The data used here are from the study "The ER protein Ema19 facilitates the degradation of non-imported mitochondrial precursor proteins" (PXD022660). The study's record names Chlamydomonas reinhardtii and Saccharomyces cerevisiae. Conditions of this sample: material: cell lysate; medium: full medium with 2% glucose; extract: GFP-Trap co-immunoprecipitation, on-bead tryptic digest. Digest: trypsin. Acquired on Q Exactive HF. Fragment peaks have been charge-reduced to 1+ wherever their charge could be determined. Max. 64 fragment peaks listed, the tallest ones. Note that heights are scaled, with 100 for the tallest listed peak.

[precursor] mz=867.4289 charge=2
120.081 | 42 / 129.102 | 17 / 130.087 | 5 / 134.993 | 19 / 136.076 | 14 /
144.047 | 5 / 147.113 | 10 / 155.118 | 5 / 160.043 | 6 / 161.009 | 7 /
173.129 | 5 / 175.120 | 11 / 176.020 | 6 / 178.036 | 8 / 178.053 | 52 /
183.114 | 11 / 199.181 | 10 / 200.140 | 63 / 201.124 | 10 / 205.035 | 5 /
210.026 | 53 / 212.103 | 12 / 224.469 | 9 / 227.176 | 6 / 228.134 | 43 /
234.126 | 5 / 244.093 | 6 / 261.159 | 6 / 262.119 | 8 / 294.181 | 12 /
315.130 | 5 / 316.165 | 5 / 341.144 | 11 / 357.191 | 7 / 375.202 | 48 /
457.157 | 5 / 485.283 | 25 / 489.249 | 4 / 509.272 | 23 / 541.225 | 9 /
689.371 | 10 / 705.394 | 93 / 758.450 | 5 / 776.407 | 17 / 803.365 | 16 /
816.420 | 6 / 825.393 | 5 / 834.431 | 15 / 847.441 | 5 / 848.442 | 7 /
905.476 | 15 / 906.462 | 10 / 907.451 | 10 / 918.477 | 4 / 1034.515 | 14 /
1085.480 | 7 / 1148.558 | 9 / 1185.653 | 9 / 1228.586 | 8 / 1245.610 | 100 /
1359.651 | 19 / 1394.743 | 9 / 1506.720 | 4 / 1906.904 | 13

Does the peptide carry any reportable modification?
No, there is none to report.

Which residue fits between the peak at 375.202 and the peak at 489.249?
It works out to 114.047, which fits asparagine (N) (residue mass 114.043).

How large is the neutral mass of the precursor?
1732.843 Da, which is the difference m/z − 1.00728 multiplied by 2.

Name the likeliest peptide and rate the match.
NLFNPNEAEPVSQFK (firm)

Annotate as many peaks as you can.
- immonium F, 120.08
- y1-H2O, 129.10
- y1-NH3, 130.09
- y1, 147.11
- a2, 200.14
- internal-NP, 212.10
- b2, 228.13
- internal-NE, 244.09
- internal-LF, 261.16
- internal-FN, 262.12
- y2, 294.18
- internal-NEA, 315.13
- internal-PNE, 341.14
- b3-H2O, 357.19
- b3, 375.20
- b4, 489.25
- y4, 509.27
- internal-PNEAE, 541.23
- y6, 705.39
- y7-H2O, 816.42
- y7, 834.43
- y8, 905.48
- y9, 1034.52
- y10, 1148.56
- y11-NH3, 1228.59
- y11, 1245.61
- y12, 1359.65
- y13, 1506.72